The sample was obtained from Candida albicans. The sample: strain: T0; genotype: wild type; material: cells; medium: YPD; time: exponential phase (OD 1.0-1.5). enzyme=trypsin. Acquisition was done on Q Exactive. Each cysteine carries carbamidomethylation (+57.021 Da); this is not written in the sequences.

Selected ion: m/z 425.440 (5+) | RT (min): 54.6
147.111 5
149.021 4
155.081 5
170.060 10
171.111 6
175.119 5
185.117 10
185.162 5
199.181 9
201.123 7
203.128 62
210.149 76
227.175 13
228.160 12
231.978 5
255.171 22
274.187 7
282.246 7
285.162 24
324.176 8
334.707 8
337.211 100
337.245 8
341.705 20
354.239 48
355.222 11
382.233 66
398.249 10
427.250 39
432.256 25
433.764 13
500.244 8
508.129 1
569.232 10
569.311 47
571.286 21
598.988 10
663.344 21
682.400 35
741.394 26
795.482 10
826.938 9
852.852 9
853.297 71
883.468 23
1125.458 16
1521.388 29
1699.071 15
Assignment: AAGLADRLDLNFALIHKER - probable, 90%
Modified residues: none
Calculated monoisotopic mass: 2122.1647 Da
Explained intensity: 22%
Backbone bonds with an ion: 7 of 18
Protein: ribose-phosphate diphosphokinase (PRS1, Q5ALK3)
Protein positions: 180-198
Protein's organism: Candida albicans
Fragment ions: 175.119 -> y1 | 432.256 -> y3 | 569.311 -> y4 | 285.162 -> y4 2+ | 682.400 -> y5 | 341.705 -> y5 2+ | 795.482 -> y6 | 398.249 -> y6 2+ | 433.764 -> y7 2+ | 883.468 -> b9 | 500.244 -> int. DRLD